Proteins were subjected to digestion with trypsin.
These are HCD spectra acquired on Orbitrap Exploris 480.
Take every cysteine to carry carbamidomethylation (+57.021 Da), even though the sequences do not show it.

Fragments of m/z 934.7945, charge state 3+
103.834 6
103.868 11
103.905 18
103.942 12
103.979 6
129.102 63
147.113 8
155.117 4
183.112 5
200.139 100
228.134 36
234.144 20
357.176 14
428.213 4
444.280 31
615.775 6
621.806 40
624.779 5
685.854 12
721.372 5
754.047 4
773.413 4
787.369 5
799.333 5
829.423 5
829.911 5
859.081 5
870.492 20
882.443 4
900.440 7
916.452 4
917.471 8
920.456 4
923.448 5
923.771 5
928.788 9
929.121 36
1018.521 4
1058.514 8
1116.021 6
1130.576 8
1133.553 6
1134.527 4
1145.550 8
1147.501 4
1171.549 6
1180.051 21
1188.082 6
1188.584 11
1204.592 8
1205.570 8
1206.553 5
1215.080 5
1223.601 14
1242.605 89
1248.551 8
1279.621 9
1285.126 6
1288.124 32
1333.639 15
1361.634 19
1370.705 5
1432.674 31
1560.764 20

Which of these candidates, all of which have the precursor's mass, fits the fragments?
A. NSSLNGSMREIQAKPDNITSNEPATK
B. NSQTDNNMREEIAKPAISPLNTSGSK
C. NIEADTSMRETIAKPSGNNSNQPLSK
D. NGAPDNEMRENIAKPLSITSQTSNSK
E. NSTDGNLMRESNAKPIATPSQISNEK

Candidate C: NIEADTSMRETIAKPSGNNSNQPLSK.

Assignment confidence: 99%
Assignments:
ion	m/z
y1	147.113
y2	234.144
y4	444.280
y7	773.413
y10	1058.514
y11	1145.550
y12	1242.605
y12++	621.806
y13	1370.705
y13++	685.854
y14++	721.372
y21++	1130.576
y22++	1188.082
y23++	1223.601
y24++	1288.124
y24+++	859.081
b2	228.134
b3	357.176
b4	428.213
b10	1147.501
b11	1248.551
b11++	624.779
b12	1361.634
b13	1432.674
b14	1560.764
b21++	1116.021
b22++	1180.051
b24++	1285.126
y1-H2O	129.102
y23-NH3++	1215.080
b11-H2O++	615.775
a2	200.139
a12	1333.639
precursor-H2O+++	928.788
precursor-NH3+++	929.121
y22++ isotope	1188.584